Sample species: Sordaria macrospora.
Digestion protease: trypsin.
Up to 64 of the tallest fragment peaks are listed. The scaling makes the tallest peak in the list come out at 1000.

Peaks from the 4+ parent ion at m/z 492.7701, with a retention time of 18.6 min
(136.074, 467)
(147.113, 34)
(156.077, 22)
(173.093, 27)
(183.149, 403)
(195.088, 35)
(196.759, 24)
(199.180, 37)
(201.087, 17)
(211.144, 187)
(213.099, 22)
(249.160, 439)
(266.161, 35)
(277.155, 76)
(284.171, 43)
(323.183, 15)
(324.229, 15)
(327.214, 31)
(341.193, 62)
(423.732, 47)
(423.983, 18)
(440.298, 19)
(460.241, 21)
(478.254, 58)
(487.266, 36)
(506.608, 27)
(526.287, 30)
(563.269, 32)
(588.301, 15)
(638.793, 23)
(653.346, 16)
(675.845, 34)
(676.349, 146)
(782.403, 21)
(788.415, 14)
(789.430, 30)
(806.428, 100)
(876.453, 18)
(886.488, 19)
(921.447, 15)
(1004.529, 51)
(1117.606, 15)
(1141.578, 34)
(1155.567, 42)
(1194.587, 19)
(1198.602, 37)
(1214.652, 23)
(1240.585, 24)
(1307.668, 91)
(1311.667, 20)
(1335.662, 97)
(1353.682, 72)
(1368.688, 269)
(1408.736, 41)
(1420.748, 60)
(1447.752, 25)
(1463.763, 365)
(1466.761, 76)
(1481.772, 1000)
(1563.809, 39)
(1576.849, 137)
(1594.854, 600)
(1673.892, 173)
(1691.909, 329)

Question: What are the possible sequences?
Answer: IYPLIGRPHDSLQHGHK
Chance of being right: 99%

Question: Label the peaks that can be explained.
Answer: 136.074 is immonium Y; 147.113 is y1; 183.149 is int. PL-CO; 195.088 is int. HG; 211.144 is int. PL; 249.160 is a2; 266.161 is y2-H2O; 277.155 is b2; 284.171 is y2; 323.183 is y3-H2O; 324.229 is int. PLI; 327.214 is int. IGR; 341.193 is y3; 423.732 is y15 4+; 423.983 is y15 4+ iso1; 440.298 is int. LIGR; 460.241 is y4-H2O; 478.254 is y4; 675.845 is y12-H2O 2+; 788.415 is y7-H2O; 806.428 is y7; 921.447 is y8; 1155.567 is y10; 1311.667 is y11; 1368.688 is y12; 1463.763 is y13-H2O; 1481.772 is y13; 1576.849 is y14-H2O; 1594.854 is y14; 1673.892 is y15-H2O; 1691.909 is y15